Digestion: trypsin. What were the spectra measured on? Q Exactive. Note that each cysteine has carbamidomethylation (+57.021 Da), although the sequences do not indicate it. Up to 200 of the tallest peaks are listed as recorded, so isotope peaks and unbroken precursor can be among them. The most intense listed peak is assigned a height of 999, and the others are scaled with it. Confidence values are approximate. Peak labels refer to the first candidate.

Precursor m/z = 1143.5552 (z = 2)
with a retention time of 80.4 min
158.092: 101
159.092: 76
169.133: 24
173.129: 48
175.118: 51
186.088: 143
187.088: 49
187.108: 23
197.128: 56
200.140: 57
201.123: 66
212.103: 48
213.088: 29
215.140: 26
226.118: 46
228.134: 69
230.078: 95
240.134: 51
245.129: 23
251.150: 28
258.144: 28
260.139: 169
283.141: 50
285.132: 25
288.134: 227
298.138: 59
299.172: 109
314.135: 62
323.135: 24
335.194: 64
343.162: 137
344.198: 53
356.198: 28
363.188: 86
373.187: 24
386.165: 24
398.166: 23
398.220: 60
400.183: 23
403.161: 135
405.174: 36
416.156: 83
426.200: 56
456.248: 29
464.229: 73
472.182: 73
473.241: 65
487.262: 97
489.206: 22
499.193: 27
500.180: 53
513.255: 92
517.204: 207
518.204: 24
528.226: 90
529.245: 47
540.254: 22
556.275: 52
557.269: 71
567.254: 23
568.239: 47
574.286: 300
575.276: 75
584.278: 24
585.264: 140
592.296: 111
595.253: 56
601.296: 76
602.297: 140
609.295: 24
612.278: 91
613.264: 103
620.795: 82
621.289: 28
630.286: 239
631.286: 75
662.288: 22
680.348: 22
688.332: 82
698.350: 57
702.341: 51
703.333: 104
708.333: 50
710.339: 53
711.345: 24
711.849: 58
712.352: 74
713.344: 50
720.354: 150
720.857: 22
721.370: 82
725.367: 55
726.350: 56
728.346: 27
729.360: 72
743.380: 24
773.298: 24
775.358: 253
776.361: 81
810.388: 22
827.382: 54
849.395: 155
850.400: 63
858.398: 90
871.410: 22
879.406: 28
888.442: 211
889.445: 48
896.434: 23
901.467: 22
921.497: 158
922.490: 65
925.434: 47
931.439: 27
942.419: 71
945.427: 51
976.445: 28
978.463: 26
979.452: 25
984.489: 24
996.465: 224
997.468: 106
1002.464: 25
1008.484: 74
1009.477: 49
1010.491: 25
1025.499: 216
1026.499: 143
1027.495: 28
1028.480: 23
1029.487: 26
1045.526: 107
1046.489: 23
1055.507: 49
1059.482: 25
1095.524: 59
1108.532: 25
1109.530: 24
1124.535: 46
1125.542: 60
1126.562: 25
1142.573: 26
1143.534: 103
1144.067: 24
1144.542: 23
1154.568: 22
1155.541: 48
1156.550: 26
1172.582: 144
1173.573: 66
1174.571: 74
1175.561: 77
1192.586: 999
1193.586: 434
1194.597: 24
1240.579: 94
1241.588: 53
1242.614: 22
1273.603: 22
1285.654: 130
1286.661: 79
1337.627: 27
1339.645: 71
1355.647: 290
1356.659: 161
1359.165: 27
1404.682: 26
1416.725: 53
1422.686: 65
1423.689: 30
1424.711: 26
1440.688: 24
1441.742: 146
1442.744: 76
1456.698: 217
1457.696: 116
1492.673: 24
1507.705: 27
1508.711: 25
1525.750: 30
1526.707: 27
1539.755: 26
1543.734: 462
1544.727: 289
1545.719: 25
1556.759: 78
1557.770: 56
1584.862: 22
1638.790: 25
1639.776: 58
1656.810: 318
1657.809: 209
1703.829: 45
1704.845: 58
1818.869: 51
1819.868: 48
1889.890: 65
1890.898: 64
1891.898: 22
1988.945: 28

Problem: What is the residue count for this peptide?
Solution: Length: 19 residues.

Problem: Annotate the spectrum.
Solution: [(159.092, "Imm-W"), (169.133, "int(PV-28)"), (173.129, "int(LS-28)"), (197.128, "int(PV)"), (200.140, "int(NI-28)"), (201.123, "int(LS)"), (228.134, "int(NI)"), (230.078, "int(DN)"), (260.139, "a2"), (288.134, "b2"), (335.194, "y3"), (343.162, "int(DNI)"), (344.198, "int(PVF)"), (386.165, "int(EQQ)"), (403.161, "b3"), (405.174, "int(FEQ)"), (416.156, "int(WDN)"), (456.248, "int(DNIL)"), (473.241, "int(PVFE)"), (489.206, "a4"), (499.193, "b4-18"), (500.180, "b4-17"), (517.204, "b4"), (518.204, "b4 iso1"), (529.245, "int(WDNI)"), (574.286, "y5-18"), (592.296, "y5"), (601.296, "int(PVFEQ)"), (602.297, "a5"), (612.278, "b5-18"), (613.264, "b5-17"), (630.286, "b5"), (631.286, "b5 iso1"), (702.341, "y6-18"), (703.333, "y6-17"), (720.354, "y6"), (725.367, "b6-18"), (726.350, "b6-17"), (729.360, "int(PVFEQQ)"), (743.380, "b6"), (849.395, "y7"), (850.400, "y7 iso1"), (978.463, "y8-18"), (996.465, "y8"), (997.468, "y8 iso1"), (1095.524, "y9"), (1174.571, "y10-18"), (1175.561, "y10-17"), (1192.586, "y10"), (1193.586, "y10 iso1"), (1194.597, "y10 iso2"), (1273.603, "b11-17"), (1337.627, "y11-18"), (1355.647, "y11"), (1356.659, "y11 iso1"), (1456.698, "y12"), (1457.696, "y12 iso1"), (1526.707, "y13-17"), (1543.734, "y13"), (1544.727, "y13 iso1"), (1545.719, "y13 iso2"), (1638.790, "y14-18"), (1639.776, "y14-17"), (1656.810, "y14"), (1657.809, "y14 iso1")]

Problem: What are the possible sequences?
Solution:
1) TWDNILSTYPVFEQQESTK (high, 99%)

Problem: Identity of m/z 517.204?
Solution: The peak at m/z 517.204 belongs to b4, i.e. the first 4 residues (TWDN), charge 1+.

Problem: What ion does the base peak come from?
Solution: m/z 1192.586 = y10; the last 10 residues (PVFEQQESTK), charge 1+.

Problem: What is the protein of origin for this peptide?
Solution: glycine--tRNA ligase (DPMN_058679, A0A9D4C2M6), residues 538 to 556.

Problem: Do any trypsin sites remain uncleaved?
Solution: None were missed.